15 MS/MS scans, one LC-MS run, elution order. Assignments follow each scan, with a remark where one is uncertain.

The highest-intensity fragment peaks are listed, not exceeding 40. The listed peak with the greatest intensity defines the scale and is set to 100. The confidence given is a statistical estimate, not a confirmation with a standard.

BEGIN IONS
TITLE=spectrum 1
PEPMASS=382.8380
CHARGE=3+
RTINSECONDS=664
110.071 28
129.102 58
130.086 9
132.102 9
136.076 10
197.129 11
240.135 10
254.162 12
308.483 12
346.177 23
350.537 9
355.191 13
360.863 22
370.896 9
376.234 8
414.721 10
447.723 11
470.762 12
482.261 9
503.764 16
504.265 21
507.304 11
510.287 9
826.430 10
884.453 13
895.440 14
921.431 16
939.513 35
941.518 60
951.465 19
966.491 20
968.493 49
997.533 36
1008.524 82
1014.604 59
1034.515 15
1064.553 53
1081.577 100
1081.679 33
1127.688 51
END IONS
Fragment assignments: none made
Likeliest peptide: not identified
Precursor neutral mass: 1145.492 Da

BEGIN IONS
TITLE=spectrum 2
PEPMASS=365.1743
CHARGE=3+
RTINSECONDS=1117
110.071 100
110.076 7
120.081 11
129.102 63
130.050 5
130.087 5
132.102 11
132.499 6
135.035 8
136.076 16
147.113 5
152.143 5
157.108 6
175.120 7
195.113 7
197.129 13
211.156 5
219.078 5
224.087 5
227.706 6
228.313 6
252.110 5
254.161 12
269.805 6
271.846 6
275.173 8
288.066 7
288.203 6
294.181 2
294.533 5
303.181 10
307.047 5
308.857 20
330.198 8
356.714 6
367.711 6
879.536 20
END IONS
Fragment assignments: none made
Likeliest peptide: no reliable match
Precursor neutral mass: 1092.501 Da

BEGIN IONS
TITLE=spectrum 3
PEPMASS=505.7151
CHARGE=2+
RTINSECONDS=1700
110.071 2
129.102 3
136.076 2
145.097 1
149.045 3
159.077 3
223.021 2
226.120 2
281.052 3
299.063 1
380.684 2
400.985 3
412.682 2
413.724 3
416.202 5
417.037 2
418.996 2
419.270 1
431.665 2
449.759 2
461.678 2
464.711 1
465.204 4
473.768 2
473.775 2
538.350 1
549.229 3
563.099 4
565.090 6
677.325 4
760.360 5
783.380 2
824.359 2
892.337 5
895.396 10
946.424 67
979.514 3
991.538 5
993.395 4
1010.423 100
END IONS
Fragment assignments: none made
Likeliest peptide: not identified
Precursor neutral mass: 1009.416 Da

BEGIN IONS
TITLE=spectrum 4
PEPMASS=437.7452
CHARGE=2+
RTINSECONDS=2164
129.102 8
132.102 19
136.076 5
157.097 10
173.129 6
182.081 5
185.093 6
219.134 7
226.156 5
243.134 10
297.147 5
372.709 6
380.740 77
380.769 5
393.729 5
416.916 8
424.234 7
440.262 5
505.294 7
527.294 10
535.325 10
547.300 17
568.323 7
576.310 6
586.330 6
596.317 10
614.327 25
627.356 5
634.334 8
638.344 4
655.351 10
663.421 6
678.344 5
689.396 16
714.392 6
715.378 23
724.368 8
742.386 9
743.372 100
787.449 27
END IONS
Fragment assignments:
* 132.102 = y1 +L
* 787.449 = y7
* 185.093 = b2 +SP
* 440.262 = b4 +RV
* 157.097 = a2
Likeliest peptide: SPRVCSLL
Confidence: 0.55
Other contenders: another sequence or form (0.45)
Precursor neutral mass: 873.476 Da
Apparently also in the isolation window: SPLRGGSSL, charge 2, m/z 437.24; its peaks: y2 219.134, b6 568.323, y6 576.310, b7 655.351, y7 689.396, b8 742.386

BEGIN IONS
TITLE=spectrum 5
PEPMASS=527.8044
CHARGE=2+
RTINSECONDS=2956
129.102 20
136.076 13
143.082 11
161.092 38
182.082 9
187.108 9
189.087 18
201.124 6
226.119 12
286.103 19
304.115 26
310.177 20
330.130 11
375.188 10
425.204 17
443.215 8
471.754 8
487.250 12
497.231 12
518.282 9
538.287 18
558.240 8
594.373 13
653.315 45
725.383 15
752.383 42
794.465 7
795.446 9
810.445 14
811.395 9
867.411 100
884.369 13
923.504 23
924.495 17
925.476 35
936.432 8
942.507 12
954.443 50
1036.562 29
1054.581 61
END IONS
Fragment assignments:
* 594.373 = b5
* 795.446 = b8 +GGS
* 923.504 = b9 +Q
* 924.495 = y9-NH3
Likeliest peptide: LPRVQGGSQL
Confidence: 0.60
Other contenders: another sequence or form (0.40)
Precursor neutral mass: 1053.594 Da
Apparently also in the isolation window: TSDVDLDKY, charge 2, m/z 528.25; its peaks: y1 182.082, b2 189.087, b3 304.115, y2 310.177, y3 425.204, y4 538.287, y5 653.315, y6 752.383, y7 867.411, y8 954.443

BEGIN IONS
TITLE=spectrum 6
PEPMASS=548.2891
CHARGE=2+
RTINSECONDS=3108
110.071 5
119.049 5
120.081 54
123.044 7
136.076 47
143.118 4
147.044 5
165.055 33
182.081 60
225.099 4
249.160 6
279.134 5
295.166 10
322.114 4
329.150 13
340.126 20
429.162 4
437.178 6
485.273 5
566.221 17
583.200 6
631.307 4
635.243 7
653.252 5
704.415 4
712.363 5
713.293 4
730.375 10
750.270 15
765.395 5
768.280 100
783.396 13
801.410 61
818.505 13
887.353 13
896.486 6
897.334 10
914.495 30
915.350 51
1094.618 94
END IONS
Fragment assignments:
* 182.081 = y1 +Y
* 295.166 = y2 +L
* 485.273 = b5
* 730.375 = b8 +GST
* 801.410 = b9 +A
* 914.495 = b10 +L
* 712.363 = b8-H2O
* 783.396 = b9-H2O
* 896.486 = b10-H2O
* 143.118 = a2
* 136.076 = Y immonium
Likeliest peptide: GLDKAGSTALY
Confidence: 0.90
Bonds covered: 4 of 10 | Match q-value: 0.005 | From protein: Osteoclast-stimulating factor 1 (OSTF1, Q92882) | Precursor neutral mass: 1094.564 Da | Residues the ladder does not order: G1-A5, G6-T8
Apparently also in the isolation window: HSDPESDFY, charge 2, m/z 548.72; its peaks: b2 225.099, y2 329.150, b3 340.126, b4 437.178, b5 566.221, b6 653.252, b7 768.280, b8 915.350

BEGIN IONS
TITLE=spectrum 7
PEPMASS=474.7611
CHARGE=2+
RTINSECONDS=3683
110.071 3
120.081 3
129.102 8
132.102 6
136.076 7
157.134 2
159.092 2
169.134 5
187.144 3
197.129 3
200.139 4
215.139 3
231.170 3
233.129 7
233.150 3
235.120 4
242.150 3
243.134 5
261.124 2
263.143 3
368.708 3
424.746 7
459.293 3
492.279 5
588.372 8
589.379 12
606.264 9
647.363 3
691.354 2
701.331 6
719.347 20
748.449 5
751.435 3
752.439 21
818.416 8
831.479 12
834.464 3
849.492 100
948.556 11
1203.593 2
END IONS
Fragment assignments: none made
Likeliest peptide: unassigned
Precursor neutral mass: 947.508 Da

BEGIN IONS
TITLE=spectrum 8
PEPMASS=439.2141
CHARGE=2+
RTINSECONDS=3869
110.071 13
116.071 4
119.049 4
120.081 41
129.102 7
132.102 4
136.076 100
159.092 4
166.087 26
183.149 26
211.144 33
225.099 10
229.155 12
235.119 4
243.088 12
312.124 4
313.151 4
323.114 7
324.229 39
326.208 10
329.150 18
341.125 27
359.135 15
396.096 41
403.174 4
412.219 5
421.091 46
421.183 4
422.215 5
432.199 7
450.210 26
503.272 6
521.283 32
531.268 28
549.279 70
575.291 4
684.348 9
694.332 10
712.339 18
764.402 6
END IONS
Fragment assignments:
* 166.087 = y1 +F
* 329.150 = y2 +Y
* 225.099 = b2 +HS
* 450.210 = b5 +GPA
* 549.279 = b6 +V
* 712.339 = b7 +Y
* 432.199 = b5-H2O
* 531.268 = b6-H2O
* 694.332 = b7-H2O
* 422.215 = a5
* 521.283 = a6
* 684.348 = a7
* 313.151 = internal SGPA
* 110.071 = H immonium
* 120.081 = F immonium
* 136.076 = Y immonium
Likeliest peptide: HSGPAVYF
Confidence: 0.80
Other contenders: another sequence or form (0.20)
Precursor neutral mass: 876.414 Da

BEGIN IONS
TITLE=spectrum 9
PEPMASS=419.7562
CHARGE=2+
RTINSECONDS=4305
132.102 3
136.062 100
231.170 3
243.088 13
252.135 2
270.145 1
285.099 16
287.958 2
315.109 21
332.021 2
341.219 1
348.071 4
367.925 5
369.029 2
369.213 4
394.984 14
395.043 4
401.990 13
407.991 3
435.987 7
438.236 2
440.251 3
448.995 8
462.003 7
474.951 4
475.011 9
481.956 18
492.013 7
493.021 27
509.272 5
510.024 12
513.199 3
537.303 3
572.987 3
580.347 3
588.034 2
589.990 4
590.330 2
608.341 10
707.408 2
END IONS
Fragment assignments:
* 132.102 = y1 +I
* 231.170 = y2 +V
* 270.145 = b3 +APT
* 440.251 = b5 +LG
* 537.303 = b6 +P
* 608.341 = b7 +A
* 707.408 = b8 +V
* 252.135 = b3-H2O
* 590.330 = b7-H2O
* 580.347 = a7
Likeliest peptide: APTLGPAVI
Confidence: 0.60
Other contenders: APAPTAVVL (0.15); PGLATPAVI (0.10)
Precursor neutral mass: 837.498 Da

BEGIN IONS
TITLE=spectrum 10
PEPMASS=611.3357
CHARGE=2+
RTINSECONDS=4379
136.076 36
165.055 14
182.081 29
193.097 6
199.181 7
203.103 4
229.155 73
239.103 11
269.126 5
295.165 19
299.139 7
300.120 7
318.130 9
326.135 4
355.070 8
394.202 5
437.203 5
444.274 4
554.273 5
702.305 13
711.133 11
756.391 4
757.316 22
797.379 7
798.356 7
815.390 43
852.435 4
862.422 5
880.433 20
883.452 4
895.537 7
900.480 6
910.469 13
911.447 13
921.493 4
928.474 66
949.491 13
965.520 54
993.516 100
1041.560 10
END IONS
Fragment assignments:
* 229.155 = y2 +PL
* 895.537 = y8
* 554.273 = b4
* 880.433 = b7 +PQT
* 993.516 = b8 +L
* 862.422 = b7-H2O
* 299.139 = a2
* 852.435 = a7
* 965.520 = a8
* 136.076 = Y immonium
Likeliest peptide: YYARPQTLPL
Confidence: 0.85
Other contenders: another sequence or form (0.15)
Bonds covered: 4 of 9 | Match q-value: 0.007 | From protein: Gamma-tubulin complex component 3 (TUBGCP3, Q96CW5) | Precursor neutral mass: 1220.657 Da | Residues the ladder does not order: A3-R4, P5-T7, P9-L10
Apparently also in the isolation window: ATDKDNGILLY, charge 2, m/z 611.82; its peaks: y1 182.081, y2 295.165, b7 702.305, b8 815.390, b9 928.474, b10 1041.560

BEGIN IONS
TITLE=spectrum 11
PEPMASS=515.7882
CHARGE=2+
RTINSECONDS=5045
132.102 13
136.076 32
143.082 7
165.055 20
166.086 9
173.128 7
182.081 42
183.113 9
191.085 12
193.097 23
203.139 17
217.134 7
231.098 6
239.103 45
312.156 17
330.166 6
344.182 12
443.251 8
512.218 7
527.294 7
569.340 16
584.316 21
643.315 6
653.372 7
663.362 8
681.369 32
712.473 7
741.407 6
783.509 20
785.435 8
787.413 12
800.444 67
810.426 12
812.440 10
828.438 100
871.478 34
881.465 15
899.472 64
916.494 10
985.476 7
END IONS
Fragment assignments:
* 132.102 = y1 +L
* 203.139 = y2 +A
* 527.294 = b5
* 584.316 = b6 +G
* 681.369 = b7 +P
* 828.438 = b8 +F
* 899.472 = b9 +A
* 663.362 = b7-H2O
* 810.426 = b8-H2O
* 881.465 = b9-H2O
* 653.372 = a7
* 800.444 = a8
* 871.478 = a9
Likeliest peptide: SPRSVGPFAL
Confidence: 0.95
Bonds covered: 5 of 9 | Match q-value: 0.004 | From protein: Trafficking protein particle complex subunit 9 (TRAPPC9, Q96Q05) | Precursor neutral mass: 1029.562 Da | Residues the ladder does not order: S1-V5

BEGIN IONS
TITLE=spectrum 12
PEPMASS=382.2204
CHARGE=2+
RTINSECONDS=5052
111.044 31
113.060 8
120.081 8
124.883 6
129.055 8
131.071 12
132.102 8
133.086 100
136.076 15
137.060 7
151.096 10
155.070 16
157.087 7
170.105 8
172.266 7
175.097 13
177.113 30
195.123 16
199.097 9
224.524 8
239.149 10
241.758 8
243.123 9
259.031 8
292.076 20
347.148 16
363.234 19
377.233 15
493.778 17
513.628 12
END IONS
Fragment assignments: none made
Likeliest peptide: no peptide assigned
Precursor neutral mass: 762.426 Da

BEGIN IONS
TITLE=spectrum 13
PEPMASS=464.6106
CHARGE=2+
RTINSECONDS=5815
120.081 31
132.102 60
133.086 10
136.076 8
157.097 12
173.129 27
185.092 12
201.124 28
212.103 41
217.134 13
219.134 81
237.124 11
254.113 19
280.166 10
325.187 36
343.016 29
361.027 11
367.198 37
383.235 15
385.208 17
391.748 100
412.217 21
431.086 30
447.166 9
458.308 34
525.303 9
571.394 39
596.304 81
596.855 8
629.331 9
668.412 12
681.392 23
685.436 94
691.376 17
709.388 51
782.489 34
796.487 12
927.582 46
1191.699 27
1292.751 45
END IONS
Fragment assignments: none made
Likeliest peptide: not identified
Precursor neutral mass: 927.207 Da

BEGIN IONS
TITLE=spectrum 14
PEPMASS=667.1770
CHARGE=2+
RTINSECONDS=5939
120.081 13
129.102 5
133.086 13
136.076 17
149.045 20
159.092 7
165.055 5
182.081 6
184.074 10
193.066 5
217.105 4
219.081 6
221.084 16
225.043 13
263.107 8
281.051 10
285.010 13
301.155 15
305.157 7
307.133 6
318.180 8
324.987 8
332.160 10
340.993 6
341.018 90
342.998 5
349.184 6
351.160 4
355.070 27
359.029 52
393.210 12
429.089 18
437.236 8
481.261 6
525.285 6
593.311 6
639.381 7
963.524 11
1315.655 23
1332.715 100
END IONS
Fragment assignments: none made
Likeliest peptide: unknown
Precursor neutral mass: 1332.339 Da

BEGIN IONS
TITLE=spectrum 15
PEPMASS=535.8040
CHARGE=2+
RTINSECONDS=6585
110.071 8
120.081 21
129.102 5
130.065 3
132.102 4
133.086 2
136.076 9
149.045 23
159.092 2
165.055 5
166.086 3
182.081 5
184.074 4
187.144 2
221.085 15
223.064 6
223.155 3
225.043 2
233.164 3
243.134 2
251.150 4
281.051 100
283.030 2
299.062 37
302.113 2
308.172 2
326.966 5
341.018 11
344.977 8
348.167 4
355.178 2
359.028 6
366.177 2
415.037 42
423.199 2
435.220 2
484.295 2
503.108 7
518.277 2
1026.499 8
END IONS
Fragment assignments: none made
Likeliest peptide: no reliable match
Precursor neutral mass: 1069.593 Da

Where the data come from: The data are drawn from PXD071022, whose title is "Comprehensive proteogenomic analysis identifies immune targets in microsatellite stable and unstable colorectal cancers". The sample was sourced from Homo sapiens. Experimental condition: material: primary tumor tissue (colon); clinical group: colorectal adenocarcinoma; extract: HLA class I peptides (W6/32 immunoprecipitation). Measurement was carried out with no protease digestion. Spectrometer: Orbitrap Ascend.